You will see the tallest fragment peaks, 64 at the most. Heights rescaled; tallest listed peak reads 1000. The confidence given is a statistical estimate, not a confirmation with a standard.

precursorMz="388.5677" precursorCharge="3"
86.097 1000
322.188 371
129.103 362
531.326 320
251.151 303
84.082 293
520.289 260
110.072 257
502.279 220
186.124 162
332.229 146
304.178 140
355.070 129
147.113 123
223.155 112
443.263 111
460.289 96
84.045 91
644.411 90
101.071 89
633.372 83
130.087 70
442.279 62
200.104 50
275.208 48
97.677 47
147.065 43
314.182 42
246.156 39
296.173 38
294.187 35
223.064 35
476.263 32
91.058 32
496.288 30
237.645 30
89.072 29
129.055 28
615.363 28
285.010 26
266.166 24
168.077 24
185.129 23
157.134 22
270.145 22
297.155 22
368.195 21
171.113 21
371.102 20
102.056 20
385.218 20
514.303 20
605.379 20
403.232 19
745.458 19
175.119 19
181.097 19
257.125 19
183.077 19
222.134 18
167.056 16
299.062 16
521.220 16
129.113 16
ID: HLAPTLAQGKK
How sure: 99%
Calculated mass: 1162.6822 Da
Precursor error: -0.8 ppm
Matched intensity: 86%
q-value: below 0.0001
Protein: Trichohyalin (LtaPh_2210000, A0A640KG94)
Protein positions: 494-504
Protein's organism: Leishmania tarentolae
Peak annotations:
84.045	immonium Q-17
84.082	immonium K-17
86.097	immonium L/I
101.071	immonium Q
110.072	immonium H
129.103	y1-18
130.087	y1-17
147.113	y1
157.134	internal-LA-28
185.129	internal-LA
186.124	internal-GK
200.104	internal-AQ
222.134	y4-17^2
223.155	a2
251.151	b2
257.125	internal-AQG
266.166	y5^2
270.145	internal-APT
275.208	y2
304.178	b3-18
314.182	internal-QGK
322.188	b3
332.229	y3
385.218	internal-AQGK
442.279	y4-18
443.263	y4-17
460.289	y4
502.279	b5-18
514.303	y5-17
520.289	b5
531.326	y5
605.379	a6
615.363	b6-18
633.372	b6
644.411	y6
745.458	y7

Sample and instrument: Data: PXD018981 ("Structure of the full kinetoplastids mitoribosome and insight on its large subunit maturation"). Species listed for the study: Leishmania tarentolae and Trypanosoma cruzi cruzi. Protease for the digest: trypsin. Acquired on Q Exactive with HCD.